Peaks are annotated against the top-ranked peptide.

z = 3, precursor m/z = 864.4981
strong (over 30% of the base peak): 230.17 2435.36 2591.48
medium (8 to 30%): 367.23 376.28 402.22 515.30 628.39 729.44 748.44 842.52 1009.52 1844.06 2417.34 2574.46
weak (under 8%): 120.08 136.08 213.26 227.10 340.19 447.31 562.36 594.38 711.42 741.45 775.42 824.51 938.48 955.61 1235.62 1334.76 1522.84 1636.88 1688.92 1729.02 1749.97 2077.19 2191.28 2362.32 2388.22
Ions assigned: 376.28 y1 +K[TMT6plex] | 562.36 y2 +W | 748.44 y3 +W | 1334.76 y6 +NK[TMT6plex]D | 1522.84 y8 +ST | 1636.88 y9 +N | 1749.97 y10 +L | 2077.19 y13 +LTL | 402.22 b2 +[TMT6plex]-GD | 515.30 b3 +I | 628.39 b4 +L | 729.44 b5 +T | 842.52 b6 +L | 955.61 b7 +L | 1729.02 b12 | 1844.06 b13 +D | 711.42 b5-H2O | 824.51 b6-H2O | 2591.48 precursor | 230.17 whole tag
Suggested sequence: [TMT6plex]-GDILTLLNSTNK[TMT6plex]DWWK[TMT6plex]
Match probability: 99%
Modified residues: a TMT 6/10/11-plex tag on the N-terminus, a TMT 6/10/11-plex tag on K12 and a TMT 6/10/11-plex tag on K16
Elemental formula: C111[13C]12H194N25[15N]3O32
Monoisotopic mass: 2590.4728 Da
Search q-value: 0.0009
Source protein: Spectrin alpha chain, non-erythrocytic 1 (SPTAN1, Q13813)
Protein positions: 991-1006
Species: Homo sapiens
Residues whose order the peaks leave open: G1-D2, S9-T10, N11-K12

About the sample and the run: The sample was taken from Homo sapiens. Sample details: material: esophageal biopsy; multiplexed: Barrett's esophagus, paired adjacent normal and non-Barrett's control biopsies. The peptides come from proteins digested with trypsin. These spectra were measured on Q Exactive HF-X. Where isotope peaks gave a fragment's charge, it was converted to its singly charged m/z.